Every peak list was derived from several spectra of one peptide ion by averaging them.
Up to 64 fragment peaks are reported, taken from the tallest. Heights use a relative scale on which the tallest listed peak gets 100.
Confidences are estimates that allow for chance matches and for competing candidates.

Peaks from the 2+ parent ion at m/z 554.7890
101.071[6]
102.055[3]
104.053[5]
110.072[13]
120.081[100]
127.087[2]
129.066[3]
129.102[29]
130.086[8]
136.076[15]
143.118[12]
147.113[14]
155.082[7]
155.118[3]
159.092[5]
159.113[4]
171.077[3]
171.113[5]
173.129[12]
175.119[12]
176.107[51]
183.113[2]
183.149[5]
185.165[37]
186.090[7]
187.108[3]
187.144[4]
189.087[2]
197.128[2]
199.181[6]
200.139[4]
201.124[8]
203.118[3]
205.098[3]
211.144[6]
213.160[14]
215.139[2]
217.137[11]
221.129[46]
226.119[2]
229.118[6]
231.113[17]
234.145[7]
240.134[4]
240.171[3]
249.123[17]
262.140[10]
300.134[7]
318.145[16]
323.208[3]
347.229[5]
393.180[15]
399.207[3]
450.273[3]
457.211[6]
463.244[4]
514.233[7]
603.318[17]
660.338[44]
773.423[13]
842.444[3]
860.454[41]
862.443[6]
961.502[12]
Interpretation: FTSLGPLMDK [near certain]
Mods: none
Molecular formula: C50H81N11O15S
Calculated monoisotopic mass: 1107.5634 Da
Share of listed intensity explained: 65%
Taxon: Escherichia coli
Order not fixed by the main ion series: G5-P6
Marked peaks:
147.113	y1
262.140	y2
393.180	y3
660.338	y6
773.423	y7
860.454	y8
961.502	y9
249.123	b2
603.318	b6
129.102	y1-H2O
130.086	y1-NH3
842.444	y8-H2O
231.113	b2-H2O
318.145	b3-H2O
221.129	a2
127.087	int(GP-CO)
143.118	int(LG-CO)
155.082	int(GP)
171.077	int(TS-H2O)
171.113	int(LG)
173.129	int(SL-CO)
183.113	int(SL-H2O)
183.149	int(PL-CO)
189.087	int(TS)
201.124	int(SL)
211.144	int(PL)
399.207	int(GPLM)
457.211	int(PLMD)
104.053	immonium M
120.081	immonium F

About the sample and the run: The biological material was derived from Escherichia coli. Fragmentation was done with HCD.